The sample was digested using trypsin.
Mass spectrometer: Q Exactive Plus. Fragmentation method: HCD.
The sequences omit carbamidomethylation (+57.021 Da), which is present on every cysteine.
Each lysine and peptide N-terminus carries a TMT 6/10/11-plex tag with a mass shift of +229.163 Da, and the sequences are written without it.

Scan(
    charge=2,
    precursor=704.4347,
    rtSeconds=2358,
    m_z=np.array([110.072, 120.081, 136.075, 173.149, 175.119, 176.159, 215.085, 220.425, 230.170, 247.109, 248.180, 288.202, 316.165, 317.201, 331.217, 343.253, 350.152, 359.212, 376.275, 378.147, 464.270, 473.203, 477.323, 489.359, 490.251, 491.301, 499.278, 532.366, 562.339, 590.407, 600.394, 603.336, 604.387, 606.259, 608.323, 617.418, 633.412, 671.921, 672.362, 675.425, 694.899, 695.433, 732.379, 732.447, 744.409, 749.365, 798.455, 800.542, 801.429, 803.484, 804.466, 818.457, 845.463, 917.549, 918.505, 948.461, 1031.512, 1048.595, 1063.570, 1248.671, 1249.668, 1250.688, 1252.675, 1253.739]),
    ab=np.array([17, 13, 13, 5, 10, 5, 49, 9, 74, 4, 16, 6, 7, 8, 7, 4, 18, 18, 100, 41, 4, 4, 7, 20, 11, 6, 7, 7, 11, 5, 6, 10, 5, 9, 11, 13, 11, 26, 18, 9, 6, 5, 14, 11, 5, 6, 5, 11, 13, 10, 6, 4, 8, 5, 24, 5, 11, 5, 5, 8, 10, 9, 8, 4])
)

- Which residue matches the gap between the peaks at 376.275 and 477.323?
  The interval measures 101.048 and matches threonine (T), residue mass 101.048.

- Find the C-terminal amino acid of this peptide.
  It is lysine (K).

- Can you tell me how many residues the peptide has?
  Residues: 9.

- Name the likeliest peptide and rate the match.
  SFGSPIITK
P(correct): 0.99

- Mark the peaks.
  imm. F at 120.081, whole tag at 230.170, b1 at 317.201, y1 at 376.275, b2 at 464.270, y2 at 477.323, y3 at 590.407, b4 at 608.323, precursor-H2O^2+ at 695.433, y5 at 800.542, b6 at 818.457
Probable second peptide in the scan: EMLEIADK, 2+, precursor 703.90. Ions: b2 at 490.251, y2 at 491.301, y3 at 562.339, b3 at 603.336, y4 at 675.425, b4 at 732.379, y5 at 804.466, b5 at 845.463, y6 at 917.549, y7 at 1048.595